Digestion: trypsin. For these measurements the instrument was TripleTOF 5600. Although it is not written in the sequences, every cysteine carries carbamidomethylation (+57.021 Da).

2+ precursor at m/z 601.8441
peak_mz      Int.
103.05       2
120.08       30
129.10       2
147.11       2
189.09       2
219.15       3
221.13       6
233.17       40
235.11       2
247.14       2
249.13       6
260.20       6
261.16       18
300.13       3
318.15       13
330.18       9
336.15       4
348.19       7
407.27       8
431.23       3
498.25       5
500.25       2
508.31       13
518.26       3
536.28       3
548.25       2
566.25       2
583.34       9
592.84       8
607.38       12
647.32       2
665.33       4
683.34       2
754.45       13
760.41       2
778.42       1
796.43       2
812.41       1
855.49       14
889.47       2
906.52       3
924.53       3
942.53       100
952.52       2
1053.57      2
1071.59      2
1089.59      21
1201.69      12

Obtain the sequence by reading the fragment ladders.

Precursor (2+) at m/z 601.8441: neutral mass 1201.674 Da.

y ions: C-terminus first, starting mass water plus a proton (19.018):
y1 147.11: +128.09 = K
y2 260.20: +113.09 = L/I
y3 407.27: +147.07 = F
y4 508.31: +101.04 = T
y5 607.38: +99.07 = V
y6 754.45: +147.07 = F
y7 855.49: +101.04 = T
y8 942.53: +87.04 = S
y9 1089.59: +147.06 = F
Last y ion to MH+: 113.09 = L/I

The b ions, taken from the N-terminus, build up from a proton (1.007):
b2 261.16: +260.15 = a gap that may be F + L/I (this step gives no order)
b3 348.19: +87.03 = S
b ion 796.43: +448.24 = a gap of unknown composition
Taking water and the last b ion from MH+ leaves 388.24 = a gap of unknown composition

Peptide matched to the spectrum: IFSTFVTFLK, computed mass 1201.675 Da. Caveat: nothing in these steps tells L from I.

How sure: 0.99
Assigned peaks:
  942.53 y8
  233.17 a2
  120.08 F immonium
  1089.59 y9
  261.16 b2
  855.49 y7
  318.15 internal FST-H2O
  508.31 y4
  754.45 y6
  607.38 y5
  330.18 b3-H2O
  407.27 y3
  592.84 precursor-H2O 2+
  348.19 b3
  260.20 y2
  336.15 internal FST
  431.23 b4-H2O
  219.15 internal FV-CO
  924.53 y8-H2O
  147.11 y1
  1071.59 y9-H2O
  796.43 b7
  247.14 internal FV
  778.42 b7-H2O